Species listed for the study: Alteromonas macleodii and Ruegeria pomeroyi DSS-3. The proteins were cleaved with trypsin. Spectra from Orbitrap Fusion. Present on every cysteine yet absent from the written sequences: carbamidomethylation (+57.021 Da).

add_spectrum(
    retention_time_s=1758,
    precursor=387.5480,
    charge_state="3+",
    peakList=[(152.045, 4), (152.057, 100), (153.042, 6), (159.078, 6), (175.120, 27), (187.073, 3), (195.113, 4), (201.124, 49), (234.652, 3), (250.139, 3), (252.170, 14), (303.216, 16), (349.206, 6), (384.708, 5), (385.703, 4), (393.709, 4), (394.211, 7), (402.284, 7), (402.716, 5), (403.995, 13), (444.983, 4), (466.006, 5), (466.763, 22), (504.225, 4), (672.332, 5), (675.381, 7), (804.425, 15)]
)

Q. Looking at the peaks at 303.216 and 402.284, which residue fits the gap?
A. The observed gap, 99.068, agrees with the residue mass of valine (V), 99.068.

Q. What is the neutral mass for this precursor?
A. 1159.622 Da, obtained as 3 × (m/z − 1.00728).

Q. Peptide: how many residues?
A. It has 10 residues.

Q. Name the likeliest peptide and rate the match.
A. DIKEGDTVKR
Assignment confidence: confident

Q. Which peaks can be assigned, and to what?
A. 159.078 is internal-EG-CO, 175.120 is y1+, 187.073 is internal-EG, 201.124 is a2+, 252.170 is y4++, 303.216 is y2+, 349.206 is y9+++, 393.709 is y7-H2O++, 402.284 is y3+, 402.716 is y7++, 466.763 is y8++, 675.381 is y6+, 804.425 is y7+